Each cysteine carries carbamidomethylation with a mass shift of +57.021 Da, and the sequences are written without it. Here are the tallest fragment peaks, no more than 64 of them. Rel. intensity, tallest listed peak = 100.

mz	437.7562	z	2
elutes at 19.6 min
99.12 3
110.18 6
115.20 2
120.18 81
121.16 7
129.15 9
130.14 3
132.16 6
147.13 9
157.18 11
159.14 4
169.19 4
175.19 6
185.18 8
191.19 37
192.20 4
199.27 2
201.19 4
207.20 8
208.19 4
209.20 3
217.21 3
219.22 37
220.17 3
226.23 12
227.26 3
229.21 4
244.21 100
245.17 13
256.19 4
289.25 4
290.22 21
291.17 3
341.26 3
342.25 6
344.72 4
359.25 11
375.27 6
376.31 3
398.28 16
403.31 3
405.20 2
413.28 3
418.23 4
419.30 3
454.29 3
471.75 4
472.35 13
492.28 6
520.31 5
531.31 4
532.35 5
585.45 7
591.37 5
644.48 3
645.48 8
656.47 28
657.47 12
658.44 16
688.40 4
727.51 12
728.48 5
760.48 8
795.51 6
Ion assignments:
147.13  y1 +K
244.21  y2 +P
359.25  y3 +D
472.35  y4 +I
585.45  y5 +I
656.47  y6 +A
727.51  y7 +A
219.22  b2 +FA
290.22  b3 +A
403.31  b4 +I
728.48  b7 +IDP
129.15  y1-H2O
226.23  y2-H2O
341.26  y3-H2O
342.25  y3-NH3
454.29  y4-H2O
201.19  b2-H2O
191.19  a2
375.27  a4
657.47  y6 iso1
Best hit: FAAIIDPK
Confidence: 0.99
Formula: C42H67N9O11
Bonds covered: 7 of 7
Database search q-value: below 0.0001
Source protein: Roadblock/LC7 family protein (Nmar_0756, A9A4G3)
Location: 24-31
Protein's organism: Nitrosopumilus maritimus
Precursor neutral mass: 873.498 Da
Residues the ladder does not order: none

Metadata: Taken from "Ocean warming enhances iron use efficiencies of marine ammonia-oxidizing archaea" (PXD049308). The biological material was derived from Nitrosopumilus maritimus SCM1. Sample details: strain: SCM1; material: whole cells; medium: trace metal clean medium with 1 mM ammonia. Digestion enzyme: trypsin. The instrument used was Orbitrap Fusion. Fragment tolerance: 0.5 m/z.